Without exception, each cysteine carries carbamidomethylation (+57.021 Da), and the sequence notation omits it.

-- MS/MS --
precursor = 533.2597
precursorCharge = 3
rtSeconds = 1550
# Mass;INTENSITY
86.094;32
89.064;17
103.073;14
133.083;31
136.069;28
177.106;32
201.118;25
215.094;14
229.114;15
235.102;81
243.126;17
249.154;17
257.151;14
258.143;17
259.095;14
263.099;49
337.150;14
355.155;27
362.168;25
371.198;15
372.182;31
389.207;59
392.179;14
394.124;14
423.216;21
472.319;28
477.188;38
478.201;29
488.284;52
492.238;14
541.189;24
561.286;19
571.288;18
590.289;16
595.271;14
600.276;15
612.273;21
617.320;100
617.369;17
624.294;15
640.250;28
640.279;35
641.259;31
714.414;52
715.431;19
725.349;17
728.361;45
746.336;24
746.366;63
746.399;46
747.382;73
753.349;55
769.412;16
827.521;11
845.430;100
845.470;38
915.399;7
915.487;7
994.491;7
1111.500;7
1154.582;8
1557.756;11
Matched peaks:
389.207	y3 +NQK
488.284	y4 +V
617.320	y5 +E
746.366	y6 +E
845.430	y7 +V
423.216	y7++
561.286	y9++ +YI
263.099	b2 +DF
362.168	b3 +V
477.188	b4 +D
640.250	b5 +Y
753.349	b6 +I
258.143	y2-NH3
371.198	y3-H2O
372.182	y3-NH3
600.276	y5-NH3
728.361	y6-H2O
235.102	a2
725.349	a6
201.118	internal VE-CO
229.114	internal VE
392.179	internal DYI
86.094	imm. L/I
Leading candidate: DFVDYIVEEVNQK 0.99
Molecular formula: C72H108N16O25; Theoretical neutral mass: 1596.7672 Da; Intensity explained: 52%; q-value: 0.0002; Protein: Uncharacterized metallophosphoesterase HP_1044 (HP_1044, O25685); Precursor neutral mass: 1596.757 Da; Stretches of unproven order: D1-F2, N11-K13

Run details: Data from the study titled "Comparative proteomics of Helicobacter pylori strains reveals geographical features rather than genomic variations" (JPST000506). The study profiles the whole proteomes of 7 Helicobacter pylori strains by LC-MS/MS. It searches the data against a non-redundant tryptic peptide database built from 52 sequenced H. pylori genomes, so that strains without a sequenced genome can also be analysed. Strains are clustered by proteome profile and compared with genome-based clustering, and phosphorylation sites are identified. Experimental condition: organism: Helicobacter pylori. Protease used: trypsin.